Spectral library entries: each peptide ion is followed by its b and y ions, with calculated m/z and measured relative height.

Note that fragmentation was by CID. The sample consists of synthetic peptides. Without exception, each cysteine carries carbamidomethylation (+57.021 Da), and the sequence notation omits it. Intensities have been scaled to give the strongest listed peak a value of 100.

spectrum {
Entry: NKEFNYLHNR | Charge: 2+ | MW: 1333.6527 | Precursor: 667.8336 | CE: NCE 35
          m/z abundance [%]    Annotation
      963.480           100           y7+
     1092.522            86           y8+
      426.221            45           y3+
      816.411            38           y6+
      539.305            35           y4+
      610.812            34          y9++
      702.368            32           y5+
     1046.505            21           b8+
      372.188            20           b3+
      909.446            17           b7+
      289.162            16           y2+
      519.256            14           b4+
      633.299            11           b5+
      546.765            10          y8++
      243.145             9           b2+
      796.362             9           b6+
     1160.548             8           b9+
      482.243             2          y7++
      580.778             1          b9++
}

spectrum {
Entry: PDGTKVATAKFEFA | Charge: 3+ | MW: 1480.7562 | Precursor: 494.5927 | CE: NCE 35
          m/z abundance [%]    Annotation
      692.859           100         y13++
      696.862            94         b13++
      485.272            70         b10++
      623.327            51         b12++
      635.346            51         y12++
      813.414            26           y7+
      321.168            23          y5++
      712.366            22           y6+
      237.123            19           y2+
      884.451            18           y8+
      335.182            17          b7++
      213.087            14           b2+
      770.404            12           b8+
      299.663            11          b6++
      385.706            11          b8++
      598.320            11           b6+
      641.329            11           y5+
      371.156             9           b4+
      841.441             8           b9+
      407.211             7          y7++
      558.806             7         b11++
      669.357             7           b7+
      442.729             6          y8++
      499.251             6           b5+
      606.835             5         y11++
      270.108             4           b3+
      366.166             4           y3+
      513.234             4           y4+
      556.311             4         y10++
      250.129             2          b5++
      421.224             1          b9++
      983.520             1           y9+
}

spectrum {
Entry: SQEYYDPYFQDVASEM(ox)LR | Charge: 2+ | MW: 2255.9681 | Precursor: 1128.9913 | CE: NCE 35
          m/z abundance [%]    Annotation
     1471.689           100          y12+
     1586.716            38          y13+
      722.350            32           y6+
      786.294            31           b6+
     1064.504            28           y9+
      651.313            26           y5+
     1211.573            24          y10+
      936.445            23           y8+
     1046.410            18           b8+
     1193.479            16           b9+
      671.267            13           b5+
     1535.633            13          b12+
      508.204            11           b4+
      821.419            11           y7+
      956.925            11         y15++
     1021.446            11         y16++
     1606.670            11          b13+
     1321.537            10          b10+
     1749.779            10          y14+
      736.348             7         y12++
      345.140             6           b3+
      564.281             6           y4+
     1374.636             5          y11+
     1436.564             5          b11+
      435.238             3           y3+
      793.861             3         y13++
     1822.744             3          b15+
      875.393             2         y14++
     1693.702             2          b14+
     1912.842             2          y15+
      883.347             1           b7+
}

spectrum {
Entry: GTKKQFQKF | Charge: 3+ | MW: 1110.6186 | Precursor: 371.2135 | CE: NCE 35
          m/z abundance [%]    Annotation
      473.777           100          b8++
      294.181            45           y2+
      477.282            45          y7++
      166.086            18           y1+
      349.187             8          y5++
      413.235             8          y6++
      569.308             8           y4+
      285.158             5          y4++
      345.700             5          b6++
      415.266             5           b4+
      422.240             5           y3+
      527.806             5          y8++
      159.076             3           b2+
      409.730             3          b7++
      818.452             3           b7+
}

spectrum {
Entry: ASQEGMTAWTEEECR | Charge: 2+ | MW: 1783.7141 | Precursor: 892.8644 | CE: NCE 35
          m/z abundance [%]    Annotation
     1009.404           100           y7+
      823.325            82           y6+
     1181.489            58           y9+
     1080.442            52           y8+
      722.277            27           y5+
      776.324            24           b8+
      593.235            23           y4+
      962.404            23           b9+
     1369.551            23          y11+
      813.830            17         y13++
      464.192            11           y3+
      705.287            11           b7+
     1063.451            10          b10+
     1312.530             9          y10+
      604.240             8           b6+
     1192.494             8          b11+
     1498.594             8          y12+
      335.150             7           y2+
     1321.536             6          b12+
      416.178             5           b4+
      857.346             4         y14++
     1450.579             4          b13+
     1610.610             3          b14+
      473.199             2           b5+
      749.800             2         y12++
}

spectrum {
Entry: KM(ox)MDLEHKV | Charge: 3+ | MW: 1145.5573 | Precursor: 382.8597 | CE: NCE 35
          m/z abundance [%]    Annotation
      313.187           100          y5++
      515.246            38          b8++
      522.205            38           b4+
      509.738            24          y8++
      192.124            11          y3++
      246.181            11           y2+
      512.283            11           y4+
      370.701             7          y6++
      635.289             7           b5+
      118.086             4           y1+
      256.645             4          y4++
      383.240             4           y3+
      436.221             4          y7++
      451.199             4          b7++
      764.332             4           b6+
}

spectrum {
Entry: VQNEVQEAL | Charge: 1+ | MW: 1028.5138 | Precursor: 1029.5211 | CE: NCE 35
          m/z abundance [%]    Annotation
      898.427           100           b8+
      827.389            53           b7+
      698.347            18           b6+
      570.288            15           b5+
      471.220            11           b4+
      802.394            11           y7+
      460.240             9           y4+
      559.309             5           y5+
      688.351             1           y6+
}

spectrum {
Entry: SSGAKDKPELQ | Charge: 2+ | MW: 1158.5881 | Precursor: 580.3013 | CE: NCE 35
          m/z abundance [%]    Annotation
      493.269           100          y9++
      507.267            93         b10++
     1013.526            76          b10+
      729.378            56           y6+
      486.256            48           y4+
      900.442            48           b9+
      260.160            35           y2+
      674.347            35           b7+
      857.473            30           y7+
      536.785            28         y10++
      546.252            24           b6+
      614.351            22           y5+
      303.130            17           b4+
      450.725            15          b9++
      232.093             9           b3+
      429.240             9          y7++
      431.225             9           b5+
      985.531             9           y9+
      464.759             7          y8++
      771.400             7           b8+
      175.071             6           b2+
      337.677             2          b7++
      928.510             2           y8+
}

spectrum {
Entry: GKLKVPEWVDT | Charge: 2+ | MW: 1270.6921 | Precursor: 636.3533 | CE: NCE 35
          m/z abundance [%]    Annotation
      576.824           100         b10++
      746.336            86           y6+
      526.371            83           b5+
      520.240            55           y4+
      519.311            52          b9++
     1037.614            37           b9+
      938.546            27           b8+
      845.404            21           y7+
     1086.583            20           y9+
      752.466            18           b7+
      427.303            17           b4+
      469.777            13          b8++
      973.499            13           y8+
      299.208             7           b3+
      235.092             6           y2+
      186.124             4           b2+
      334.161             3           y3+
      623.424             3           b6+
     1152.641             3          b10+
      607.843             1         y10++
}

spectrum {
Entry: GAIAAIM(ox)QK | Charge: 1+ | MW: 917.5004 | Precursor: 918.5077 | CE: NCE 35
          m/z abundance [%]    Annotation
      422.207           100           y3+
      677.365            75           y6+
      497.308            60           b6+
      606.328            60           y5+
      384.224            59           b5+
      535.291            51           y4+
      644.344            51           b7+
      790.449            40           y7+
      772.402            35           b8+
      313.187             7           b4+
      275.171             4           y2+
      861.486             2           y8+
}

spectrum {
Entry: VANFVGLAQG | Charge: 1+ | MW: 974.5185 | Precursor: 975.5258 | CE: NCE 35
          m/z abundance [%]    Annotation
      900.494           100           b9+
      772.435            56           b8+
      701.398            22           b7+
      531.293            15           b5+
      805.420             9           y8+
      544.309             7           y6+
      691.377             6           y7+
      445.241             5           y5+
      588.314             4           b6+
      432.224             2           b4+
}

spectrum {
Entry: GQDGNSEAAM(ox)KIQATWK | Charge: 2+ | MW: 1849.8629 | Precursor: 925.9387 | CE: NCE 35
          m/z abundance [%]    Annotation
      775.885           100         y14++
      746.420            34           y6+
      633.336            33           y5+
      833.399            33         y15++
     1163.624            30          y10+
     1218.542            25          b12+
      897.428            23         y16++
      874.515            22           y7+
     1092.587            22           y9+
     1021.550            21           y8+
     1346.600            21          b13+
      505.277            18           y4+
      747.375            16         y13++
     1292.667            16          y11+
     1417.638            15          b14+
      333.192            14           y2+
     1518.685            14          b15+
      830.328            13           b9+
      852.886            12         b16++
     1379.699            12          y12+
      434.240            11           y3+
     1105.458             8          b11+
      759.290             6           b8+
      977.363             6          b10+
      690.353             5         y12++
      559.211             4           b6+
      582.316             4         y10++
      609.775             4         b12++
      688.253             4           b7+
      709.322             4         b14++
      546.797             3          y9++
      673.804             3         b13++
      472.179             2           b5+
      646.837             2         y11++
     1665.790             2          y15+
     1704.765             2          b16+
      358.136             1           b4+
      553.233             1         b11++
}